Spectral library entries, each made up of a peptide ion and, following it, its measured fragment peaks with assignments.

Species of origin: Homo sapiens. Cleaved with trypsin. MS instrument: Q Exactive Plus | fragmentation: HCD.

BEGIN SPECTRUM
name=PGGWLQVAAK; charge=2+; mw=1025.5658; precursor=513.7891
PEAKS
(110.072;2)
(112.998;2)
(116.279;2)
(117.949;2)
(120.081;6)
(127.086;19) <a2>
(128.181;2)
(129.102;30) <y1-18>
(130.086;14) <y1-17>
(136.075;3)
(143.082;2) <int(AA)>
(147.113;26) <y1>
(155.081;40) <b2>
(159.092;8) <immonium W>
(183.149;3)
(184.107;3) <a3>
(200.139;6) <y2-18>
(211.145;4)
(212.102;27) <b3>
(216.114;2) <int(GW-28)>
(218.149;26) <y2>
(228.135;2) <int(QV)>
(242.148;5) <int(LQ)>
(244.107;4) <int(GW)>
(265.122;2)
(288.135;2)
(288.205;3)
(289.188;24) <y3>
(299.171;3) <int(QVA)>
(301.129;3) <int(GGW)>
(320.165;10)
(341.219;3) <int(LQV)>
(357.192;3) <int(GWL)>
(369.699;4)
(370.188;24) <a4>
(382.209;2)
(388.255;20) <y4>
(398.181;15) <b4>
(414.214;5) <int(GGWL)>
(422.646;2)
(428.603;2)
(479.434;2)
(483.275;8)
(489.792;3)
(497.253;2)
(499.285;8) <y5-17>
(505.275;4) <precursor-17(2+)>
(509.210;3)
(511.268;12) <b5>
(512.003;3)
(516.313;18) <y5>
(528.296;2)
(542.273;4)
(575.481;3)
(602.298;4)
(603.303;4)
(613.346;3)
(627.363;3)
(629.396;34) <y6>
(639.324;19) <b6>
(641.344;5)
(667.346;3)
(710.380;4)
(712.387;4)
(713.377;4)
(715.379;16)
(738.392;17) <b7>
(781.436;3) <a8>
(783.420;4)
(809.424;8) <b8>
(813.441;3)
(815.471;12) <y7>
(816.485;6)
(872.499;35) <y8>
(880.478;3)
(912.505;3)
(925.519;6)
(926.520;8)
(929.285;5)
(929.521;100) <y9>
END SPECTRUM
ID confidence: very strong

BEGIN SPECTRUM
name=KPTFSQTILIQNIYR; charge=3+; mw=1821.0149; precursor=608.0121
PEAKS
(110.071;18)
(120.081;46) <immonium F>
(129.102;49)
(130.086;10)
(133.061;10)
(136.075;32) <immonium Y>
(143.118;8)
(147.113;16)
(157.097;8)
(175.119;26) <y1>
(183.149;8)
(185.093;8)
(185.165;26)
(187.144;16) <int(TI-28)>
(197.130;8) <int(TI-18)>
(199.180;15)
(201.124;12)
(213.161;13)
(215.139;11) <int(TI)>
(217.082;6)
(221.129;7) <int(TF-28)>
(226.154;9) <b2>
(229.119;11)
(234.122;7)
(242.150;10) <int(IQ)>
(246.180;10)
(249.123;14) <int(TF)>
(251.104;8)
(277.118;25)
(311.208;9)
(336.176;6) <b6-18(2+)>
(338.182;24) <y2>
(339.178;7)
(347.184;8) <y5(2+)>
(356.190;6)
(364.151;24)
(373.201;12)
(380.150;7)
(385.192;7)
(386.703;24) <b7-18(2+)>
(387.199;9) <b7-17(2+)>
(392.180;6)
(399.188;33)
(409.245;12)
(427.178;7)
(429.247;7)
(429.745;8)
(438.752;6)
(445.186;7)
(447.713;10)
(452.257;10) <b8(2+)>
(486.289;6)
(495.171;9)
(500.751;9)
(504.259;7)
(531.270;8)
(549.286;8)
(550.278;7)
(551.331;48)
(552.333;90)
(565.310;51) <y4>
(576.271;7)
(591.329;9)
(599.807;8)
(632.232;14)
(635.368;9)
(644.333;9)
(662.321;6)
(676.345;23) <y5-17>
(689.368;20) <b6>
(693.367;100) <y5>
(722.439;12)
(723.440;20)
(724.432;15)
(744.622;7)
(747.384;7)
(772.394;39) <b7-18>
(775.409;7)
(790.413;64) <b7>
(797.363;31)
(806.453;87) <y6>
(823.489;8)
(824.491;21)
(868.464;8)
(875.452;7)
(878.499;11)
(885.497;7) <b8-18>
(886.478;7) <b8-17>
(887.462;10)
(902.506;7) <y7-17>
(903.490;54) <b8>
(919.541;86) <y7>
(938.571;17)
(979.502;8)
(1000.477;8)
(1001.465;15)
(1002.453;31)
(1003.478;14)
(1007.509;23)
(1016.584;34) <b9>
END SPECTRUM
ID confidence: very strong